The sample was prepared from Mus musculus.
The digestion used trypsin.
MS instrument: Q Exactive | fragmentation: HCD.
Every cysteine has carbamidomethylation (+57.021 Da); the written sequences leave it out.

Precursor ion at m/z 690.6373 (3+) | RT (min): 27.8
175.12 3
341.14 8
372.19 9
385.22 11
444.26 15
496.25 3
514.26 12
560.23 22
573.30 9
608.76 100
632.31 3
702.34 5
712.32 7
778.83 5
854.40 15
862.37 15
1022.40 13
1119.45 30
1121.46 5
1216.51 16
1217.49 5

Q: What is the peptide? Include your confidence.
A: AAK(gg)EPDQPPCCEEPTAR
Certainty: 99%

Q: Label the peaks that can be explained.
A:
175.12,y1
444.26,y4
573.30,y5
702.34,y6
862.37,y7
1022.40,y8
1119.45,y9
560.23,y9^2
1216.51,y10
608.76,y10^2
778.83,y13^2
385.22,b3
514.26,b4
854.40,b7
496.25,b4-H2O
341.14,internal-PDQ
372.19,internal-K(gg)E

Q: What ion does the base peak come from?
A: The peak at m/z 608.76 belongs to y10^2, i.e. the last 10 residues (PPCCEEPTAR), charge 2+.

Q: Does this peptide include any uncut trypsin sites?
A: None present.